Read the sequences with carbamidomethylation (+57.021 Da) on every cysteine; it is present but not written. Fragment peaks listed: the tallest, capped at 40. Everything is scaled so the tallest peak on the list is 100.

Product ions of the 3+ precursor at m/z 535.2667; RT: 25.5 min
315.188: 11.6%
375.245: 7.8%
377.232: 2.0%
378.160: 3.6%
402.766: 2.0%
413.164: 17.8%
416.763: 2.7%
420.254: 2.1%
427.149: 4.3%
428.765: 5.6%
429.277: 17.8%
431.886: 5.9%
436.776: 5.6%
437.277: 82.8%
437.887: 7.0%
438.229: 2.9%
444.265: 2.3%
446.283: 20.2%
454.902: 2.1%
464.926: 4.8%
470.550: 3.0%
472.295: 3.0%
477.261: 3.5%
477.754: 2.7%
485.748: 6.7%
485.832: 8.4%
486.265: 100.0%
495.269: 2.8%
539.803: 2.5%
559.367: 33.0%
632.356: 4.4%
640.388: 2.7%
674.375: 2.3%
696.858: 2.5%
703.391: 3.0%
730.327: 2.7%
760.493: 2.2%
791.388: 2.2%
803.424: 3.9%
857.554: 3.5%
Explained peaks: 377.232 = y3, 730.327 = y6, 674.375 = b8, 803.424 = b9, 632.356 = y6-H3PO4, 703.391 = y7-H3PO4
ID: K(+4)LGAGEGGEASVS(ph)PEK(+4)
Assignment confidence: toss-up
Also possible: K(+4)LGAGEGGEAS(ph)VSPEK(+4) (long shot)
Same sequence; the site is what is uncertain.

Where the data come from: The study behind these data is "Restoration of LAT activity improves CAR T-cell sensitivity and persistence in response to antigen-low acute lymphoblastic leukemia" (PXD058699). The biological source of the sample is Homo sapiens. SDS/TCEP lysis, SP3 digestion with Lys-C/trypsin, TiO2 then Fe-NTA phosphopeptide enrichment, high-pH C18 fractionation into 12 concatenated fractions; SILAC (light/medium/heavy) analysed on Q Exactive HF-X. Conditions of this sample: strain: Jurkat (CD22BBz CAR clone) co-incubated with NALM6; material: cells; time: 15 min co-incubation; extract: phosphopeptides (TiO2 and Fe-NTA enrichment); fraction: high pH fraction 6. The enzyme used for digestion was trypsin. Fragmentation: HCD; instrument: Q Exactive HF-X.